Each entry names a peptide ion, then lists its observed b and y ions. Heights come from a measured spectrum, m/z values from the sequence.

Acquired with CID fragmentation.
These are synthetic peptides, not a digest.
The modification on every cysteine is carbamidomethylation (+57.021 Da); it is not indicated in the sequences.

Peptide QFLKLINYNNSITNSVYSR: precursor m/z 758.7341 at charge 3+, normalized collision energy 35
262.151 / 9.09 <y(2)> | 372.244 / 1.82 <b(6)^2> | 389.218 / 5.45 <b(3)> | 413.706 / 5.45 <y(7)^2> | 425.214 / 23.63 <y(3)> | 470.248 / 3.64 <y(8)^2> | 510.797 / 1.82 <b(8)^2> | 513.764 / 3.64 <y(9)^2> |
517.313 / 1.82 <b(4)> | 524.283 / 14.55 <y(4)> | 567.819 / 5.45 <b(9)^2> | 570.786 / 7.28 <y(10)^2> | 611.315 / 16.37 <y(5)> | 624.840 / 10.91 <b(10)^2> | 627.807 / 12.73 <y(11)^2> | 630.397 / 10.91 <b(5)> |
668.356 / 34.55 <b(11)^2> | 709.339 / 12.73 <y(12)^2> | 725.358 / 67.29 <y(6)> | 743.481 / 38.18 <b(6)> | 766.360 / 7.28 <y(13)^2> | 775.422 / 5.45 <b(13)^2> | 822.902 / 1.82 <y(14)^2> | 826.405 / 100.00 <y(7)> |
832.444 / 10.91 <b(14)^2> | 857.524 / 7.28 <b(7)> | 875.960 / 3.64 <b(15)^2> | 879.444 / 5.45 <y(15)^2> | 925.494 / 14.55 <b(16)^2> | 939.489 / 29.10 <y(8)> | 943.492 / 9.09 <y(16)^2> | 1000.034 / 12.73 <y(17)^2> |
1007.026 / 3.64 <b(17)^2> | 1020.588 / 7.28 <b(8)> | 1026.521 / 20.00 <y(9)> | 1073.568 / 5.45 <y(18)^2> | 1134.631 / 3.64 <b(9)> | 1140.564 / 9.09 <y(10)> | 1254.607 / 3.64 <y(11)> | 1335.706 / 1.82 <b(11)> |
1448.790 / 3.64 <b(12)>

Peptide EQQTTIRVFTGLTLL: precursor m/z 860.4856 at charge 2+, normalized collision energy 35
346.234 / 14.76 <y(3)> | 386.167 / 1.64 <b(3)> | 459.318 / 3.28 <y(4)> | 487.215 / 1.64 <b(4)> | 516.339 / 6.56 <y(5)> | 552.296 / 4.92 <b(9)^2> | 588.262 / 3.28 <b(5)> | 602.820 / 3.28 <b(10)^2> |
617.387 / 21.31 <y(6)> | 631.330 / 4.92 <b(11)^2> | 687.872 / 32.79 <b(12)^2> | 701.346 / 8.20 <b(6)> | 731.935 / 6.56 <y(13)^2> | 738.396 / 81.98 <b(13)^2> | 764.455 / 21.31 <y(7)> | 794.938 / 100.00 <b(14)^2> |
956.516 / 26.22 <b(8)> | 1019.625 / 32.79 <y(9)> | 1103.584 / 47.53 <b(9)> | 1132.709 / 11.47 <y(10)> | 1204.632 / 36.06 <b(10)> | 1233.757 / 4.92 <y(11)> | 1261.654 / 9.84 <b(11)> | 1334.804 / 4.92 <y(12)> |
1374.738 / 70.51 <b(12)> | 1462.863 / 3.28 <y(13)> | 1475.785 / 6.56 <b(13)>

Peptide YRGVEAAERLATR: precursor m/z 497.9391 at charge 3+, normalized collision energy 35
175.119 / 10.00 <y(1)> | 276.167 / 4.00 <y(2)> | 303.156 / 16.00 <b(5)^2> | 308.698 / 23.00 <y(5)^2> | 320.172 / 7.00 <b(2)> | 338.674 / 2.00 <b(6)^2> | 347.204 / 13.00 <y(3)> | 373.219 / 3.00 <y(6)^2> |
374.193 / 2.00 <b(7)^2> | 408.738 / 5.00 <y(7)^2> | 444.257 / 81.98 <y(8)^2> | 460.288 / 27.00 <y(4)> | 476.262 / 11.00 <b(4)> | 508.778 / 5.00 <y(9)^2> | 516.765 / 17.00 <b(9)^2> | 558.312 / 7.00 <y(10)^2> |
573.307 / 8.00 <b(10)^2> | 586.823 / 100.00 <y(11)^2> | 605.304 / 40.99 <b(5)> | 608.825 / 10.00 <b(11)^2> | 616.389 / 3.00 <y(5)> | 659.349 / 26.00 <b(12)^2> | 676.341 / 12.00 <b(6)> | 747.378 / 11.00 <b(7)> |
876.421 / 10.00 <b(8)> | 1016.548 / 3.00 <y(9)>

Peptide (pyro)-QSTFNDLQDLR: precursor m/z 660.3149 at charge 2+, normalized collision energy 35
288.203 / 32.01 <y(2)> | 300.119 / 2.00 <b(3)> | 380.203 / 1.00 <y(6)^2> | 403.230 / 98.00 <y(3)> | 437.225 / 1.00 <y(7)^2> | 447.187 / 26.00 <b(4)> | 510.759 / 23.00 <y(8)^2> | 531.289 / 100.00 <y(4)> |
561.230 / 54.98 <b(5)> | 604.799 / 7.00 <y(10)^2> | 644.373 / 40.99 <y(5)> | 676.257 / 47.00 <b(6)> | 759.400 / 56.98 <y(6)> | 789.341 / 87.99 <b(7)> | 873.442 / 56.01 <y(7)> | 917.400 / 34.01 <b(8)> |
1020.511 / 2.00 <y(8)> | 1032.427 / 23.00 <b(9)> | 1145.511 / 52.00 <b(10)>